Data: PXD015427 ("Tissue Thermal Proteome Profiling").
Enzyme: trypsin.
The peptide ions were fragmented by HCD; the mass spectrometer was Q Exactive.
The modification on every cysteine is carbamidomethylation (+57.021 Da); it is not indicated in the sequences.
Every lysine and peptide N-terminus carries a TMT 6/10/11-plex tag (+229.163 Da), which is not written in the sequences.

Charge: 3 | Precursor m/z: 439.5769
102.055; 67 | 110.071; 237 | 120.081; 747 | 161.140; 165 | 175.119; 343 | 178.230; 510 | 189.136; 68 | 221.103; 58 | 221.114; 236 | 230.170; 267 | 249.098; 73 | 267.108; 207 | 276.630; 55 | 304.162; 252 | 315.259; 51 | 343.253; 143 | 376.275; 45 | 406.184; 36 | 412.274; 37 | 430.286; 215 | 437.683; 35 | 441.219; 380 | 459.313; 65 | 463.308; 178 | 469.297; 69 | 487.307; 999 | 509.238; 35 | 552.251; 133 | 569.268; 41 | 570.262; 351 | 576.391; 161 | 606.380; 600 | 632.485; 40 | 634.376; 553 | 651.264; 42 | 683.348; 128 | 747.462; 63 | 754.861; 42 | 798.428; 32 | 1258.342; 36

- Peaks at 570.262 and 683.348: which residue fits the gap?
  The peaks are 113.086 apart, matching leucine or isoleucine (L/I) with residue mass 113.084.

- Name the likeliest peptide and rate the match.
  LSGFLEHER
Certainty: high
Close rivals: none in contention

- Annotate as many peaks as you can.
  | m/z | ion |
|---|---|
| 175.119 | y1 |
| 304.162 | y2 |
| 441.219 | y3 |
| 221.114 | y3++ |
| 570.262 | y4 |
| 683.348 | y5 |
| 343.253 | b1 |
| 430.286 | b2 |
| 487.307 | b3 |
| 634.376 | b4 |
| 747.462 | b5 |
| 552.251 | y4-H2O |
| 276.630 | y4-H2O++ |
| 412.274 | b2-H2O |
| 469.297 | b3-H2O |
| 315.259 | a1 |
| 459.313 | a3 |
| 606.380 | a4 |
| 249.098 | internal EH-H2O |
| 267.108 | internal EH |
| 509.238 | internal LEHE |
| 102.055 | immonium E |
| 110.071 | immonium H |
| 120.081 | immonium F |
| 230.170 | whole tag |

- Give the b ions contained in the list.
  b1, b2, b3, b4 and b5.

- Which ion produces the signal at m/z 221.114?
  m/z 221.114: y3++, the last 3 residues (HER), charge 2+.

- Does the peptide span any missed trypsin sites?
  Count: 0.

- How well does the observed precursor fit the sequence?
  The error is +0.1 ppm relative to the theoretical m/z of 439.5769.